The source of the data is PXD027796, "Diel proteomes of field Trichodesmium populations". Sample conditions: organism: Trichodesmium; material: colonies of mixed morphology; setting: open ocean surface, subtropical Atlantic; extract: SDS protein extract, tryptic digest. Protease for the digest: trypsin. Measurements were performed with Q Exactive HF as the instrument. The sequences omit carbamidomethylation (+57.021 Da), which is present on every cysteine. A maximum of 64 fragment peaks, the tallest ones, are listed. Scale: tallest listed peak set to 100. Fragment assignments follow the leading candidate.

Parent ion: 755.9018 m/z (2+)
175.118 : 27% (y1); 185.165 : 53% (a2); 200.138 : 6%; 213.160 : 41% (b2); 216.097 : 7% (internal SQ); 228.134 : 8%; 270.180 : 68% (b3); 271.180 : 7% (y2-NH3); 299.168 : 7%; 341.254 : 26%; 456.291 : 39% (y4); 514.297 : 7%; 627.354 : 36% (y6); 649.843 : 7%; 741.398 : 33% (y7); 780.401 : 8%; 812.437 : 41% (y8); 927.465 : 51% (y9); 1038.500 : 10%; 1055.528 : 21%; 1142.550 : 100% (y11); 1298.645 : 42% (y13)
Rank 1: IVGVSQDANGNPALR
How sure: almost certain, 99%
Formula: C63H107N21O22
Theoretical neutral mass: 1509.7900 Da
Share of listed intensity explained: 84%
Bond coverage: 9 of 14
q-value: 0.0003
Order not fixed by the main ion series: I1-V2, S5-Q6, G10-N11, P12-L14